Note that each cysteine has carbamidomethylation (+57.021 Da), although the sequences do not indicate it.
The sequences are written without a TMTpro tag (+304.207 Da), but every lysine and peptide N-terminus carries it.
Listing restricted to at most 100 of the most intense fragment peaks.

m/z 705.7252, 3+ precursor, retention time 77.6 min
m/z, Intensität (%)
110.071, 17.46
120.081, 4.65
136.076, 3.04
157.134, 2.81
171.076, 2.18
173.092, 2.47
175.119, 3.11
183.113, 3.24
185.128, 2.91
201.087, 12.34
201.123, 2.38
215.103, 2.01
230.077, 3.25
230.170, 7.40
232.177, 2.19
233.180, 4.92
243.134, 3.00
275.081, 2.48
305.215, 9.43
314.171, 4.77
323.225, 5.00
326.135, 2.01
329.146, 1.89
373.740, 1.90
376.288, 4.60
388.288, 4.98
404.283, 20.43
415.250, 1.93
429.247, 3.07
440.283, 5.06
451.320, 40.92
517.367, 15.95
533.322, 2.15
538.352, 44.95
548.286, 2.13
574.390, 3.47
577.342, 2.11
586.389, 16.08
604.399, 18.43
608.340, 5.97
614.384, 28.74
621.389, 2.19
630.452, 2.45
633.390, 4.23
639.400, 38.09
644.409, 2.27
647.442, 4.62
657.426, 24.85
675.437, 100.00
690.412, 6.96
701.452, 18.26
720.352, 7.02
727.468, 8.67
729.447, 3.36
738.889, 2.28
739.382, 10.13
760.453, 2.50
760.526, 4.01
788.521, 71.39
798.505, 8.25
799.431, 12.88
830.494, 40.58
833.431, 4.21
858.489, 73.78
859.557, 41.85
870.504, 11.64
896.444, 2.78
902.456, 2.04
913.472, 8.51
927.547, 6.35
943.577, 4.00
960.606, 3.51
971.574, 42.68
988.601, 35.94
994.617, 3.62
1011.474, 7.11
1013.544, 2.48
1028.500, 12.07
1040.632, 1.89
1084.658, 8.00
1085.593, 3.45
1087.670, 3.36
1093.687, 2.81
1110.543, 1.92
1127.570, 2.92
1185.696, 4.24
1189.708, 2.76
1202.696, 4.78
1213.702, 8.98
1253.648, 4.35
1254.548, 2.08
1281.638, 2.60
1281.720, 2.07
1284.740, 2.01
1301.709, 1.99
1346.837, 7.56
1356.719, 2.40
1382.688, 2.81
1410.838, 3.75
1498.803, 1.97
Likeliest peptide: VISALAEVDNCTSK [0.99]
Elemental formula: C78[13C]14H157N19[15N]4O30S
Theoretical neutral mass: 2114.1539 Da
Precursor error: -0.0 ppm
Backbone bonds with an ion: 13 of 13
Stretches of unproven order: none
Ions assigned: 675.44 (b4); 788.52 (b5); 538.35 (y2); 859.56 (b6); 451.32 (y1); 639.40 (y3); 988.60 (b7); 657.43 (b4-H2O); 404.28 (b1); 604.40 (b3); 586.39 (b3-H2O); 517.37 (b2); 799.43 (y4); 201.09 (int(AE)); 1028.50 (y6); 305.22 (whole tag); 913.47 (y5); 1011.47 (y6-NH3); 1202.70 (b9); 314.17 (int(LAE)); 647.44 (a4); 376.29 (a1); 760.53 (a5); 960.61 (a7); 1087.67 (b8); 230.08 (int(DN)); 183.11 (int(IS-H2O)); 1127.57 (y7); 185.13 (int(AL)); 157.13 (int(AL-CO)); 896.44 (y5-NH3); 275.08 (int(NC)); 173.09 (int(AE-CO)); 201.12 (int(IS)); 621.39 (y3-H2O); 215.10 (int(VD)); 1110.54 (y7-NH3); 329.15 (int(VDN))

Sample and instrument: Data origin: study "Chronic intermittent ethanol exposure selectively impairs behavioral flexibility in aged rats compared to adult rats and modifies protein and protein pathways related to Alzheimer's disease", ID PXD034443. The origin of the sample is Rattus norvegicus. Proteins were subjected to digestion with trypsin. What were the spectra measured on? Q Exactive HF.